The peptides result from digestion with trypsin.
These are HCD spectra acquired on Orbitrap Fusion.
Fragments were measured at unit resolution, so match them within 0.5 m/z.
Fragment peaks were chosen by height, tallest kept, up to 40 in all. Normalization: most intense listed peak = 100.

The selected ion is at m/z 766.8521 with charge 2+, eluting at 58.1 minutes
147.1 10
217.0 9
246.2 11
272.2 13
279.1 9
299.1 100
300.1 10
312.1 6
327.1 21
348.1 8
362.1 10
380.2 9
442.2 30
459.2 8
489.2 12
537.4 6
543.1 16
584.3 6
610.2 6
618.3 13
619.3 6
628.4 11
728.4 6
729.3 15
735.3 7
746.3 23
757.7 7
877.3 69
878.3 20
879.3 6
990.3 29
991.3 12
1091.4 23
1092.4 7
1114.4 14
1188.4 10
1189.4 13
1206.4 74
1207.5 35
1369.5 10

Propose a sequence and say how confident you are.
YYDTLMQENEVK (firm)

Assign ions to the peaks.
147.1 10 y(1)
217.0 9 unassigned
246.2 11 y(2)
272.2 13 unassigned
279.1 9 unassigned
299.1 100 a(2)
300.1 10 unassigned
312.1 6 unassigned
327.1 21 b(2)
348.1 8 unassigned
362.1 10 unassigned
380.2 9 unassigned
442.2 30 b(3)
459.2 8 unassigned
489.2 12 y(4)
537.4 6 y(9)-H2O++
543.1 16 b(4)
584.3 6 unassigned
610.2 6 unassigned
618.3 13 y(5)
619.3 6 y(5) isotope
628.4 11 unassigned
728.4 6 y(6)-H2O
729.3 15 y(6)-NH3
735.3 7 unassigned
746.3 23 y(6)
757.7 7 parent-H2O++
877.3 69 y(7)
878.3 20 y(7) isotope
879.3 6 unassigned
990.3 29 y(8)
991.3 12 y(8) isotope
1091.4 23 y(9)
1092.4 7 y(9) isotope
1114.4 14 unassigned
1188.4 10 y(10)-H2O
1189.4 13 y(10)-NH3
1206.4 74 y(10)
1207.5 35 y(10) isotope
1369.5 10 y(11) or b(11)-NH3

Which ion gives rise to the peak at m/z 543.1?
The peak at m/z 543.1 is b(4): the first 4 residues (YYDT), charge 1+.